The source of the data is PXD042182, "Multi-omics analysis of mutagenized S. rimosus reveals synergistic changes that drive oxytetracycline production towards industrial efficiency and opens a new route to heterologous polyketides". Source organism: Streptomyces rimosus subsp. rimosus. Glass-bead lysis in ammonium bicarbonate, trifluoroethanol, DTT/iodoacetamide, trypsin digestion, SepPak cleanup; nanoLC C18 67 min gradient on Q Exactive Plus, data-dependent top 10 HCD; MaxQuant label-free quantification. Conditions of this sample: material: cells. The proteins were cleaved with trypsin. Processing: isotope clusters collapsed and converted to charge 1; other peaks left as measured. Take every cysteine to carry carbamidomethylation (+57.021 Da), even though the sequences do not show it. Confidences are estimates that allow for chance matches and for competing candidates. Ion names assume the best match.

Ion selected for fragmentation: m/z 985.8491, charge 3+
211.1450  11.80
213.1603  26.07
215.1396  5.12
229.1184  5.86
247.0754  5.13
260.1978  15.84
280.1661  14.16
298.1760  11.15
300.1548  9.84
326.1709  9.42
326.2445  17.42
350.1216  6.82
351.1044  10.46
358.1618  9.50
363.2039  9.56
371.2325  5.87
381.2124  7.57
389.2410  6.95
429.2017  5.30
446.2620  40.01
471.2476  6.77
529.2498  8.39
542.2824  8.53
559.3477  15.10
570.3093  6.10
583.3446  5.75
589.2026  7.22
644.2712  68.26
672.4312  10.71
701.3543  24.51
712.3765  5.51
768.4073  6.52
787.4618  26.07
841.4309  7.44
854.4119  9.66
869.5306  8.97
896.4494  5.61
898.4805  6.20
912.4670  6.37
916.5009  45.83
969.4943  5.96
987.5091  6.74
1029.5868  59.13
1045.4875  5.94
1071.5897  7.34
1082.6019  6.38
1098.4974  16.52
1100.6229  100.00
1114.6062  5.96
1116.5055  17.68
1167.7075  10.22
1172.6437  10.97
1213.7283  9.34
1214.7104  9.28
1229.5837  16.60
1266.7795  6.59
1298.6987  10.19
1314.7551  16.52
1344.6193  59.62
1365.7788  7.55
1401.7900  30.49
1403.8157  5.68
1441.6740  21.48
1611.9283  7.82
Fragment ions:
260.1978,y2 +LK
389.2410,y3 +E
446.2620,y4 +G
559.3477,y5 +I
672.4312,y6 +L
787.4618,y7 +D
916.5009,y8 +E
1029.5868,y9 +I
1100.6229,y10 +A
1314.7551,y12 +TL
1401.7900,y13 +S
1611.9283,y15 +PI
213.1603,b2 +VL
326.2445,b3 +L
701.3543,b6 +MDE
1116.5055,b10
1229.5837,b11 +L
1344.6193,b12 +D
1441.6740,b13 +P
371.2325,y3-H2O
1098.4974,b10-H2O
211.1450,internal PI
215.1396,internal TL
229.1184,internal LD
247.0754,internal MD
280.1661,internal PIS-H2O
298.1760,internal PIS
300.1548,internal ALD
326.1709,internal LDP
358.1618,internal IED
429.2017,internal AIED
471.2476,internal IEDL
583.3446,internal PISTLA
644.2712,internal PCSALD
Suggested sequence: VLLMDEPCSALDPISTLAIEDLIGELK
Est. probability: 0.99
Modified residues: only the fixed ones | Molecular formula: C130H219N29O44S2 | Calculated monoisotopic mass: 2954.5232 Da | Precursor mass error: +0.8 ppm | Matched intensity: 77% | Protein match: Phosphate import ATP-binding protein PstB (pstB, A0ABY3Z2T0) | Termini: one end was not made by the enzyme | Stretches of unproven order: V1-L2, M4-E6, P7-A10, T16-L17, L26-K27